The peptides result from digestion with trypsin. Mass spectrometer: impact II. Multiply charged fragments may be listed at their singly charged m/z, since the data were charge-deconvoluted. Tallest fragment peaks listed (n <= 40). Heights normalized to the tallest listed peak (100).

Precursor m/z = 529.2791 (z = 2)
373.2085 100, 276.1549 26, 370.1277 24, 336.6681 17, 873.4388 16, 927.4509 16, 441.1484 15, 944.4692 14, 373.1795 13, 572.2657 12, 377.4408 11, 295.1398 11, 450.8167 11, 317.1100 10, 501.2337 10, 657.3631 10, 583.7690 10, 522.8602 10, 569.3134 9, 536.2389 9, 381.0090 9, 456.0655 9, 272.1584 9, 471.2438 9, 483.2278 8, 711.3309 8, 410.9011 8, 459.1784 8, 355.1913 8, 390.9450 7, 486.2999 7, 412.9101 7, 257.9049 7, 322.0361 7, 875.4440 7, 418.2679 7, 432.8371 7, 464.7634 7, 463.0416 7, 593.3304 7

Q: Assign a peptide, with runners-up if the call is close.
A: IANDSAIPEK (high, 99%)

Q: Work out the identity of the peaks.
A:
272.1584: int SAI
276.1549: y2
317.1100: int NDS
355.1913: y3-18
373.2085: y3
483.2278: b5-18
486.2999: y4
501.2337: b5
572.2657: b6
873.4388: y8
927.4509: y9-17
944.4692: y9

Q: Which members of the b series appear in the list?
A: b5 and b6.

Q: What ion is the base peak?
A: The annotation at m/z 373.2085 is y3, which stands for the last 3 residues (PEK), charge 1+.

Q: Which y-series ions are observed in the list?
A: y2, y3, y4, y8 and y9.